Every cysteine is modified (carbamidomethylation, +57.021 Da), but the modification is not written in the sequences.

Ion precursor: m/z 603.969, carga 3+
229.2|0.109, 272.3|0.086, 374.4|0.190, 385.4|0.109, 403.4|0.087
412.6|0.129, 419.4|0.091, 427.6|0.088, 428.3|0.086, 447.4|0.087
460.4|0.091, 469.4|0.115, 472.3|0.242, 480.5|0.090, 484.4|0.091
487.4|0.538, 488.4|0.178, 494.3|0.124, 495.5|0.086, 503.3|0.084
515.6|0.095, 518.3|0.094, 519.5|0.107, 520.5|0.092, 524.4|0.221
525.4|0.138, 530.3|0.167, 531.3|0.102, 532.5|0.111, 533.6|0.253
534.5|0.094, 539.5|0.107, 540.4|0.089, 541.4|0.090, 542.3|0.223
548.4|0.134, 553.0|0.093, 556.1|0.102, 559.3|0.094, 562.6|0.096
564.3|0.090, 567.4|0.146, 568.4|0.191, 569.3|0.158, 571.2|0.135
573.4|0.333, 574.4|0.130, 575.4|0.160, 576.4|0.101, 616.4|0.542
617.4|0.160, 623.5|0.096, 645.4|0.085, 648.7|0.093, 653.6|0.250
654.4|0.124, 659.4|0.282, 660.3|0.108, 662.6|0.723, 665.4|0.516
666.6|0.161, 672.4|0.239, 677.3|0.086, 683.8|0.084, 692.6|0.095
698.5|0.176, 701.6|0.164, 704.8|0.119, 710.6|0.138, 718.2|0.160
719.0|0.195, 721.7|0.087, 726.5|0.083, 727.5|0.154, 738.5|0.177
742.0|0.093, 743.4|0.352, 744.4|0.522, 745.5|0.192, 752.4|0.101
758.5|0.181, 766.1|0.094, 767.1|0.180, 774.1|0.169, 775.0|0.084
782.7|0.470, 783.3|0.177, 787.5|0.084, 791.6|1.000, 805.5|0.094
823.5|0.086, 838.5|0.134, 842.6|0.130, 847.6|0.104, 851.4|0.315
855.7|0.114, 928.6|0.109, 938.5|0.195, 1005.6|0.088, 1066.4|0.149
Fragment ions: 487.4 (y4), 616.4 (y5 +E), 744.4 (y6 +Q), 480.5 (y8^2 +SQ), 698.5 (y12^2), 791.6 (y13^2 +W), 229.2 (b2 +VE), 851.4 (b7), 938.5 (b8 +S), 662.6 (b11^2 +QQE), 719.0 (b12^2 +L), 782.7 (b13^2 or y13-18^2), 488.4 (y4 isotope), 617.4 (y5 isotope), 745.5 (y6 isotope)
Likeliest peptide: VEWAHDLSQQELQAR (0.99)
Formula: C78H120N24O26
Calculated mass: 1808.8806 Da
Bonds covered: 8 of 14
Residues whose order the peaks leave open: V1-E2, A4-L7, Q13-R15

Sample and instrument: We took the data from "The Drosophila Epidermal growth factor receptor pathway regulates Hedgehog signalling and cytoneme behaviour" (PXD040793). The biological material was derived from Drosophila melanogaster. Sample conditions: material: whole larvae; genotype: act-Gal4, Gal80ts > UAS-Ihog-RFP; treatment: RFP-Trap pull-down of Ihog-RFP; time: 18 h transgene expression; extract: RFP-Trap immunoprecipitate. The digesting enzyme was trypsin. Measured on LTQ Orbitrap Velos (CID). Fragment tolerance: 0.5 m/z.